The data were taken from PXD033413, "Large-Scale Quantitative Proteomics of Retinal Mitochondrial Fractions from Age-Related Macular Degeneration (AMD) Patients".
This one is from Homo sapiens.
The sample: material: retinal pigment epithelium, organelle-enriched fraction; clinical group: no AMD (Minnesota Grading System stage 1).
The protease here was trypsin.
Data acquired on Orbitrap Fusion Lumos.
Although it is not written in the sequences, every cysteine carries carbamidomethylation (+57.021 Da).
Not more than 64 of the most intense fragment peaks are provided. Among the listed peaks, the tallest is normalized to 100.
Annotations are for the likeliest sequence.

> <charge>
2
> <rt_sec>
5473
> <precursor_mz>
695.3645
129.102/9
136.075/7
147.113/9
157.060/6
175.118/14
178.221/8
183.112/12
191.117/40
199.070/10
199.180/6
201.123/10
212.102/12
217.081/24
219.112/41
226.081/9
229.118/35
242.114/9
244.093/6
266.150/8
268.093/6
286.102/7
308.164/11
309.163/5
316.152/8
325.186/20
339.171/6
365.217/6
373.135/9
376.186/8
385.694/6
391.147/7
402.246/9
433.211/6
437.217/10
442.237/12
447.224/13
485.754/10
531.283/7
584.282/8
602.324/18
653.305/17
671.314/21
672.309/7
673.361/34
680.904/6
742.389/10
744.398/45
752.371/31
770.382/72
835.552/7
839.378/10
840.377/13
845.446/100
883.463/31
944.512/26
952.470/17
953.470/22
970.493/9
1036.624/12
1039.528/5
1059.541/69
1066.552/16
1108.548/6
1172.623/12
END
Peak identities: 147.113 = y1, 365.217 = y3, 839.378 = y7, 952.470 = y8, 212.102 = b2, 325.186 = b3, 129.102 = y1-H2O, 308.164 = b3-NH3
Likeliest peptide: NPLLITEEDAFK, probability 90%
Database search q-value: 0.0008
Looks chimeric with: HGIEFSVISSSEV (2+, m/z 695.84): 437.217 = b4, 584.282 = b5, 671.314 = b6, 770.382 = b7, 883.463 = b8, 970.493 = b9